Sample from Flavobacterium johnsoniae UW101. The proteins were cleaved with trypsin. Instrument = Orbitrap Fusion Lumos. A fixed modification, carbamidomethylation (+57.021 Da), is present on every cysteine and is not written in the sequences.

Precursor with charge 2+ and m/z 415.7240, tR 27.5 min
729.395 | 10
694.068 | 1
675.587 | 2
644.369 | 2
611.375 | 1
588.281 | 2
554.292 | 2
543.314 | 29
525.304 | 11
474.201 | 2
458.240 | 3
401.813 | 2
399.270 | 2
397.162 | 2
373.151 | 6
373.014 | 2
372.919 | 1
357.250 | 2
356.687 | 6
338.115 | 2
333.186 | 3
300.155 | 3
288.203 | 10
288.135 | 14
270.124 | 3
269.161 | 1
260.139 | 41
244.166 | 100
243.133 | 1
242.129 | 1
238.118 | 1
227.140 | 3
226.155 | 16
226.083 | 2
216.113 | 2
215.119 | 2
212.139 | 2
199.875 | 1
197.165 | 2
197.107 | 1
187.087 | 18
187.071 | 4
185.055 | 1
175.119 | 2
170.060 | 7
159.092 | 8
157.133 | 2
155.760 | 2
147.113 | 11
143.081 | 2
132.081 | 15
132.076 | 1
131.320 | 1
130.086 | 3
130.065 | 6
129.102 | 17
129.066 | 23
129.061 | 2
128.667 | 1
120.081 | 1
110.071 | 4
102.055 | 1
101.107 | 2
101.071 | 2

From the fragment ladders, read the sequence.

The precursor ion (m/z 415.7240, charge 2+) has a neutral mass of 829.433 Da.

The y ladder begins at 19.018 (water plus a proton) and is read from the C-terminus:
y1 147.113: +128.095 = K
y2 244.166: +97.053 = P
y3 357.250: +113.084 = L/I
y? 543.314: +186.064 = maybe W, or A + D, or E + G; order not shown
y? 729.395: +186.081 = W
How far from the last y ion to MH+? 101.05 = T

b ions read from the N-terminal end; the starting point is a proton (1.007):
b2 288.135: +287.128 = maybe M + R, or T + W; order not shown
b? 474.201: +186.066 = maybe W, or A + D, or E + G; order not shown
The whole peptide (MH+ - H2O) lies 338.23 above the last b ion, matching an unassigned stretch

Sequence with mass gaps: TW[gap 186.066]LPK. Leu and Ile weigh the same, so both are written L.

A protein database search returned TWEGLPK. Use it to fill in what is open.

The gap of 186.066 is EG, calculated 186.064.
Peptide mass: 829.433 Da (calculated).

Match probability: 0.99
Annotated peaks: imm(K) (101.107), imm(E) (102.055), y1-18 (129.102), y1-17 (130.086), y1 (147.113), imm(W) (159.092), int EG (187.071), y2-18 (226.155), y2-17 (227.140), y2 (244.166), a2 (260.139), b2-18 (270.124), b2 (288.135), int EGL (300.155), y6-17^2 (356.687), y3 (357.250), int WEG (373.151), b4 (474.201), y5-18 (525.304), y5 (543.314), y6 (729.395)